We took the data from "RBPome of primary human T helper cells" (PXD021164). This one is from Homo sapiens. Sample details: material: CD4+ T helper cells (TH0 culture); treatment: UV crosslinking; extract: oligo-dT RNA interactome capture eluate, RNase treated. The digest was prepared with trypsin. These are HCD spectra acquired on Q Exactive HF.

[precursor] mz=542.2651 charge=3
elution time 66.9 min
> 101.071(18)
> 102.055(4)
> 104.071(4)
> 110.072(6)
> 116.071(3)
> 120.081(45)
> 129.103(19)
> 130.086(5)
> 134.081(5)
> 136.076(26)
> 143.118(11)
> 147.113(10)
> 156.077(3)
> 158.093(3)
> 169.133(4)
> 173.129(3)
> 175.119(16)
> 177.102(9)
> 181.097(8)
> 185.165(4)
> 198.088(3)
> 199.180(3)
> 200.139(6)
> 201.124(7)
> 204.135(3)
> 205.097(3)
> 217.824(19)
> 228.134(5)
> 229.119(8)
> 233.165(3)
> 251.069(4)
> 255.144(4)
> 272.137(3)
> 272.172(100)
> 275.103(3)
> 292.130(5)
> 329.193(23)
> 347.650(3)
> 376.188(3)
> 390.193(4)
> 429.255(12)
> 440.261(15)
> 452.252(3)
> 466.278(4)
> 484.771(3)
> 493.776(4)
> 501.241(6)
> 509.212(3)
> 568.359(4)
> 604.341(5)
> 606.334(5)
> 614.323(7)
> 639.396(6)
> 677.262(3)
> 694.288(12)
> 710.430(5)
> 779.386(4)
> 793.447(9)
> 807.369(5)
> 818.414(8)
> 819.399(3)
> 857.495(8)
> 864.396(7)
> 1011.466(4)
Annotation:
175.119 → y1+ +R
272.172 → y2+ +P
501.241 → y4+ +ND
614.323 → y5+ +L
818.414 → y7+ +GF
509.212 → b4+
694.288 → b6+ +QG
347.650 → b6++
807.369 → b7+ +I
864.396 → b8+ +G
1011.466 → b9+ +F
158.093 → y1-NH3+
255.144 → y2-NH3+
677.262 → b6-NH3+
101.071 → a1+
177.102 → int GF-CO
200.139 → int LN-CO
205.097 → int GF
228.134 → int LN
102.055 → immonium E
110.072 → immonium H
120.081 → immonium F
Best match: [Carbamidomethyl]-ANEHQGIGFLNDPR - low, 45%; alternatively ANEH[Carbamidomethyl]QGIGFLNDPR - very low, 20%; alternatively ANE[Carbamidomethyl]HQGIGFLNDPR - very low, 5%
Too few site-determining ions to place the modification firmly.
Neutral mass: 1623.773 Da